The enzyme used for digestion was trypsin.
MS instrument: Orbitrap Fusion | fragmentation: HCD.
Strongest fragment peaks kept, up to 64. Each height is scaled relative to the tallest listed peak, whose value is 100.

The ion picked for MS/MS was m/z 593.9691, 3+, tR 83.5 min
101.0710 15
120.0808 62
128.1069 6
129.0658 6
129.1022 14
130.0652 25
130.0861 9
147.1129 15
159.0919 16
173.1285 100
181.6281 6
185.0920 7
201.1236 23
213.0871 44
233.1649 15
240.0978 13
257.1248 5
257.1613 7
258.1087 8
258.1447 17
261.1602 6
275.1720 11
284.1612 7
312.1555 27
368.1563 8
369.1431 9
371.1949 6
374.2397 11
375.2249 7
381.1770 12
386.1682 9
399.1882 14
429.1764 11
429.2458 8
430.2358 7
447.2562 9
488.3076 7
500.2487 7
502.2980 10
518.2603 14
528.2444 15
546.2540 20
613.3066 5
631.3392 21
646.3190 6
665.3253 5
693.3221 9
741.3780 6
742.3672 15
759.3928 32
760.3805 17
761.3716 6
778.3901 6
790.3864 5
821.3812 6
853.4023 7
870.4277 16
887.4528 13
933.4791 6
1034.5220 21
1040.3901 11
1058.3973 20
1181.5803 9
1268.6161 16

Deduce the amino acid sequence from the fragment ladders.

Precursor m/z 593.9691 at 3+ works out to 1778.885 Da neutral mass.

y series, read from the C-terminus, beginning at water plus a proton (19.018):
y1 147.1129: +128.0951 = K
y2 275.1720: +128.0591 = Q
y3 374.2397: +99.0677 = V
y4 502.2980: +128.0583 = Q
y5 631.3392: +129.0412 = E
y6 759.3928: +128.0536 = Q
y7 887.4528: +128.0600 = Q
y8 1034.5220: +147.0692 = F
y9 1181.5803: +147.0583 = F
y10 1268.6161: +87.0358 = S
MH+ exceeds the last y ion by 511.28, corresponding to unidentified residues

These steps get as far as {511.28}SFFQQEQVQK, leaving the gaps open.

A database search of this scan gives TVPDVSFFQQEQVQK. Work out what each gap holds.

TVPDV accounts for the 511.28 gap (calc. 511.264).
The whole peptide comes to 1778.884 Da, against 1778.885 measured.

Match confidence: confident
Fragment annotation: 101.0710 Q immonium | 120.0808 F immonium | 129.1022 y1-H2O | 130.0861 y1-NH3 | 147.1129 y1 | 173.1285 a2 | 185.0920 internal PD-CO | 201.1236 b2 | 213.0871 internal PD | 240.0978 internal QE-H2O | 257.1248 internal QQ | 257.1613 y2-H2O | 258.1087 internal QE | 258.1447 y2-NH3 | 275.1720 y2 | 312.1555 internal VPD | 368.1563 internal QQE-H2O | 371.1949 y6-H2O++ | 374.2397 y3 | 386.1682 internal QQE | 399.1882 internal PDVS | 502.2980 y4 | 546.2540 internal PDVSF | 631.3392 y5 | 693.3221 internal PDVSFF | 741.3780 y6-H2O | 742.3672 y6-NH3 | 759.3928 y6 | 790.3864 y13++ | 870.4277 y7-NH3 | 887.4528 y7 | 1034.5220 y8 | 1181.5803 y9 | 1268.6161 y10
Apparently also in the isolation window: FIEQQVTNSGWIVEK, charge 3, m/z 593.31; its peaks: 261.1602 b2 | 375.2249 y3 | 488.3076 y4 | 518.2603 b4 | 646.3190 b5